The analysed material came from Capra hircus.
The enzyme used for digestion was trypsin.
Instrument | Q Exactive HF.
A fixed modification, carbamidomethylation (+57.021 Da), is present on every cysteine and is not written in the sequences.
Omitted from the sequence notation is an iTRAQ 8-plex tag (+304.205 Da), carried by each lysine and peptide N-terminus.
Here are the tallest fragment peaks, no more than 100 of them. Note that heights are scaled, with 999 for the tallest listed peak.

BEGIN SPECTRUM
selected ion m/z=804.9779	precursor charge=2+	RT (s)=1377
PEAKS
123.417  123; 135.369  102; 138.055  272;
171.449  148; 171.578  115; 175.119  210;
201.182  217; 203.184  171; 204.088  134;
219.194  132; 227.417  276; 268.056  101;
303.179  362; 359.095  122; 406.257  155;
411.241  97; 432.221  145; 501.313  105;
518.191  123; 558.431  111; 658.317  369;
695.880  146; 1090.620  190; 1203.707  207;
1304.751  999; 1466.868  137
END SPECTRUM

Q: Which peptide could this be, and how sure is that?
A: TLKPEEQR
Assignment confidence: 99%

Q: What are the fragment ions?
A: y(1) (175.119), y(2) (303.179), b(1) (406.257), y(3) (432.221), y(5) (658.317), y(6) (1090.620), y(7) (1203.707)